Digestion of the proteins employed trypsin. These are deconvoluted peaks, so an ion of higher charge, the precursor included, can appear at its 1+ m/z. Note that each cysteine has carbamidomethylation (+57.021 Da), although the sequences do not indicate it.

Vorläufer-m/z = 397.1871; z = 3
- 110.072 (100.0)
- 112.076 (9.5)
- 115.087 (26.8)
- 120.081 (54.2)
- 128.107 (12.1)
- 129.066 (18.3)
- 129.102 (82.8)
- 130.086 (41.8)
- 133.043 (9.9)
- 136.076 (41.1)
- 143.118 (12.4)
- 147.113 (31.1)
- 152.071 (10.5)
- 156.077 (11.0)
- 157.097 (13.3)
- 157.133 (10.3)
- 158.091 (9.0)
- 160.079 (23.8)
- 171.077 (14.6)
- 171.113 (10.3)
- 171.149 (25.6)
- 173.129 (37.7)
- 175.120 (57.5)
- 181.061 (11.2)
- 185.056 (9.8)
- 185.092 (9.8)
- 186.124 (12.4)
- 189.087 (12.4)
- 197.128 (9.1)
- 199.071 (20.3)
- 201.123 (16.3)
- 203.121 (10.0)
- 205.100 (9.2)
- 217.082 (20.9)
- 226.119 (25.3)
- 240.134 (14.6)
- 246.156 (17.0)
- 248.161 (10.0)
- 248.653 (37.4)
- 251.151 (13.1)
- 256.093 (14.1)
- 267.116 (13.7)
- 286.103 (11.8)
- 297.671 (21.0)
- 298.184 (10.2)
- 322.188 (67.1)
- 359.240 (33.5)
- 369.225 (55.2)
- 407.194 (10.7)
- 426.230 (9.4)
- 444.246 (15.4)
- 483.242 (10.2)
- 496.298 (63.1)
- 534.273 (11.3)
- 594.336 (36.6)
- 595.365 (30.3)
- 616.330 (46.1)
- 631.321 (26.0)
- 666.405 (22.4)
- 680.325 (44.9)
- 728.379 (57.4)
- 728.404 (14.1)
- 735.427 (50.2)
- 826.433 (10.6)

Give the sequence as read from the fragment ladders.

From precursor m/z 397.1871 and charge 3+, the neutral mass comes to 1188.539 Da.

y ions in order from the C-terminus, measured from water plus a proton (19.018):
y1 175.120: +156.102 = R
y2 246.156: +71.036 = A
y3 359.240: +113.084 = L/I
y4 496.298: +137.058 = H
y5 595.365: +99.067 = V
y6 666.405: +71.040 = A
y7 826.433: +160.028 = C(+57.02)
MH+ minus the last y ion: 363.11 = residues left unassigned

Result: [gap 363.11]CAVHLAR, incomplete where a mass is shown. Mass does not tell L from I, so L stands for either.

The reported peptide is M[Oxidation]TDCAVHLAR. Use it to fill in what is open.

363.11 = M[Oxidation]TD (calculated 363.110)
Total: 1188.538 Da calculated, 1188.539 Da from the precursor.

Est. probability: 0.99
Fragment ions: 175.12 -> y1, 246.16 -> y2, 359.24 -> y3, 496.30 -> y4, 248.65 -> y4++, 595.37 -> y5, 298.18 -> y5++, 666.41 -> y6, 826.43 -> y7, 158.09 -> y1-NH3, 185.09 -> b2-CH4SO, 322.19 -> internal HLA, 110.07 -> immonium H, 133.04 -> immonium C(cam)